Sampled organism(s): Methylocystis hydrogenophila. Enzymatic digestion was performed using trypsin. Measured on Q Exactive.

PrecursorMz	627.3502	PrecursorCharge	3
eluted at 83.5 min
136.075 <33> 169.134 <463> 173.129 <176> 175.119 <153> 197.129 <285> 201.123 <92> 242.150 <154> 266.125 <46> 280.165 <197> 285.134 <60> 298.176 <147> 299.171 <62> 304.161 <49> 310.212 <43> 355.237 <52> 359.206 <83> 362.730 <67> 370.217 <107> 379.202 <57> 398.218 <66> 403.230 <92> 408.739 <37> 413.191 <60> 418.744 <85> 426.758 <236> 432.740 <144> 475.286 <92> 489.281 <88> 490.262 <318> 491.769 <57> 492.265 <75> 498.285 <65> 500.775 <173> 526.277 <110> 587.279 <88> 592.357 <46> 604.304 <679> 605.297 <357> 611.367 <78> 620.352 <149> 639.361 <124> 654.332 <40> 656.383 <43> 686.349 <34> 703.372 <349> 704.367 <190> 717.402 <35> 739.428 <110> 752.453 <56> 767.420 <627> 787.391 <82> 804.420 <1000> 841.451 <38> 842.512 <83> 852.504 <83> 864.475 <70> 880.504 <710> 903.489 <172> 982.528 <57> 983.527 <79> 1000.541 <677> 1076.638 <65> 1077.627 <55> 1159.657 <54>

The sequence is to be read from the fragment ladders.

The 3+ precursor ion, m/z 627.3502, has neutral mass 1879.029 Da.

y series from the C-terminal end, starting value H2O + H+ (19.018):
y1 175.119: +156.101 = R
y2 304.161: +129.042 = E
y3 403.230: +99.069 = V
y4 490.262: +87.032 = S
y5 604.304: +114.042 = N
y6 703.372: +99.068 = V
y7 804.420: +101.048 = T
y8 903.489: +99.069 = V
y9 1000.541: +97.052 = P
From the last y ion up to MH+: 879.50 = an unresolved gap

b ladder as read from the N-terminus, with a proton (1.007) as the base:
b? 242.150: +241.143 = a gap that fits L/I + Q (order open)
b? 355.237: +113.087 = L/I
b? 620.352: +265.115 = a gap that fits H + Q (order open)
b? 767.420: +147.068 = F
b? 880.504: +113.084 = L/I

Together the steps give (241.143 Da)L(265.115 Da)FLPVTVNSVER, with each open stretch written as its mass. Mass does not tell L from I, so L stands for either.

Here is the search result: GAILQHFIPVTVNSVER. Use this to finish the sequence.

GAI accounts for the 241.143 gap (calc. 241.143).
QH accounts for the 265.115 gap (calc. 265.117).
The whole peptide comes to 1879.032 Da, against 1879.029 measured.

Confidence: 0.99
Peak labels: 169.134 int. PV-28, 173.129 int. VT-28, 175.119 y1, 197.129 int. PV, 201.123 int. VT, 242.150 b3, 266.125 int. QH, 280.165 int. PVT-18, 285.134 int. HF, 298.176 int. PVT, 304.161 y2, 310.212 int. IPV, 355.237 b4, 398.218 int. HFI, 403.230 y3, 413.191 int. QHF, 489.281 b9^2, 490.262 y4, 491.769 y9-18^2, 492.265 y9-17^2, 500.775 y9^2, 526.277 int. LQHF, 587.279 y5-17, 592.357 a6, 604.304 y5, 620.352 b6, 686.349 y6-17, 703.372 y6, 739.428 a7, 767.420 b7, 787.391 y7-17, 804.420 y7, 852.504 a8, 880.504 b8, 903.489 y8, 982.528 y9-18, 1000.541 y9, 1159.657 b11-18